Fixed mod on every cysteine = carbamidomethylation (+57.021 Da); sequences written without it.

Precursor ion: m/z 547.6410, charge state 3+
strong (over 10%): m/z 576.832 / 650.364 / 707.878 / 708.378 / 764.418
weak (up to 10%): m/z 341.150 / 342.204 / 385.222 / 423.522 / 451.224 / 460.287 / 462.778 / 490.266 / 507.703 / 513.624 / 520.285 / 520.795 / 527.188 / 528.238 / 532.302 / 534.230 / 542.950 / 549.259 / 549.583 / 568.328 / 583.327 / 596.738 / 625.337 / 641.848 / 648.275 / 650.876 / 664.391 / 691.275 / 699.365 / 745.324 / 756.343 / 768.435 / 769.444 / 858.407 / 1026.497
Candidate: LLDFIDRPNPALTR
ID confidence: 99%
Mods: none
Molecular formula: C74H121N21O21
Mass error: -2.1 ppm
Neutral mass: 1639.901 Da
Assignments: y(4) at 460.287; y(7) at 768.435; y(8)^2 at 462.778; y(9)^2 at 520.285; y(10)^2 at 576.832; y(11)^2 at 650.364; y(12)^2 at 707.878; y(13)^2 at 764.418; b(3) at 342.204; y(11)-NH3^2 at 641.848; b(6)-H2O at 699.365; int IDR at 385.222; y(12)^2 iso1 at 708.378

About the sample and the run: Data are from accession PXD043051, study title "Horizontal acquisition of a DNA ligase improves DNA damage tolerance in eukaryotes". The sample derives from Adineta vaga. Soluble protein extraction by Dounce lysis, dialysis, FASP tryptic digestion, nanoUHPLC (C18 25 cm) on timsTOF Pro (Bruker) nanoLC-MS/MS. Recorded for this sample: material: whole animal soluble protein extract. Proteolytic enzyme: trypsin. Instrument: timsTOF Pro.